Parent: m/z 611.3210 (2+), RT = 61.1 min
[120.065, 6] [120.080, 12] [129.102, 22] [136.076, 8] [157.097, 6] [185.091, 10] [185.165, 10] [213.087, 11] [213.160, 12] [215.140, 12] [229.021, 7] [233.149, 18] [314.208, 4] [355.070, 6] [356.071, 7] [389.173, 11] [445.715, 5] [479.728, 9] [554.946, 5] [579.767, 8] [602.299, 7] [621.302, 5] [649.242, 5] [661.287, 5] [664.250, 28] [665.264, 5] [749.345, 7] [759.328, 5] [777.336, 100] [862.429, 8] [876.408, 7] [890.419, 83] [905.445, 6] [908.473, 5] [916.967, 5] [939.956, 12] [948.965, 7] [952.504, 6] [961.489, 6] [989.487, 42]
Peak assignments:
120.065 → y1+ +T
233.149 → y2+ +L
664.250 → b6+
777.336 → b7+ +I
389.173 → b7++
890.419 → b8+ +I
445.715 → b8++
989.487 → b9+ +V
215.140 → y2-H2O+
314.208 → y3-H2O+
759.328 → b7-H2O+
749.345 → a7+
862.429 → a8+
961.489 → a9+
185.165 → internal-IV-CO
213.160 → internal-IV
Call: KC(cam)C(cam)SGAIIVLT, 99%
Modified residues: carbamidomethylation on C2 and carbamidomethylation on C3; Formula: C51H92N14O16S2; Error: +1.4 ppm; Cleavages seen: 5 of 10; Source protein: Pyruvate kinase PKM (PKM, P14618); Residues: 422-432; Taxon: Homo sapiens; Residues whose order the peaks leave open: K1-A6

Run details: The sample is from Homo sapiens. Sample details: material: frontal cortex; clinical group: Alzheimer's disease. Proteolysis: Lys-N. Acquisition: HCD on Orbitrap Eclipse.